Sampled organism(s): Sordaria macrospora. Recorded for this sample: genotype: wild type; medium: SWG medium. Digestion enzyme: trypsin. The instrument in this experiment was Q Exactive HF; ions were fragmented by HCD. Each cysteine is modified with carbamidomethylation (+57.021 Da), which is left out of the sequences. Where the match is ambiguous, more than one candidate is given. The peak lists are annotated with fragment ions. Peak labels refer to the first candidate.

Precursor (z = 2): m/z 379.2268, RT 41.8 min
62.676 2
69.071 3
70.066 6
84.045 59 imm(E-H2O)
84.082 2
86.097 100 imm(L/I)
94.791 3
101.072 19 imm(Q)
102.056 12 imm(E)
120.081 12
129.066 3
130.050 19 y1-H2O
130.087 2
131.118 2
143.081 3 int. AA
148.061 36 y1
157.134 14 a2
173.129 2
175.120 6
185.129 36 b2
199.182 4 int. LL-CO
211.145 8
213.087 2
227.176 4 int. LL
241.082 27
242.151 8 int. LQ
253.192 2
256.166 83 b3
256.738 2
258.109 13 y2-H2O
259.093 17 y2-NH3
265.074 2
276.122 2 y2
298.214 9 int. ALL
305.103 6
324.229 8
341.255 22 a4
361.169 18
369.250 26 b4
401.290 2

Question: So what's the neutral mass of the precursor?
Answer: Taking the proton mass 1.00728 off the m/z and then multiplying by 2 gives 756.439 Da.

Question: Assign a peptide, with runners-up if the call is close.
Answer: IAALLQE 95%

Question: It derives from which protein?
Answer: Large ribosomal subunit protein uL18 C-terminal eukaryotes domain-containing protein (SMACR_05557, A0A8S8ZYM3), residues 130 to 136.

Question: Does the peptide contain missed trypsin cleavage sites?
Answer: Zero missed sites.

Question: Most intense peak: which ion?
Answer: The peak at m/z 86.097 is imm(L/I): the immonium ion of leucine or isoleucine.

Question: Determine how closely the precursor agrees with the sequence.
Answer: m/z calculated: 379.2264. Resulting error: +1.2 ppm.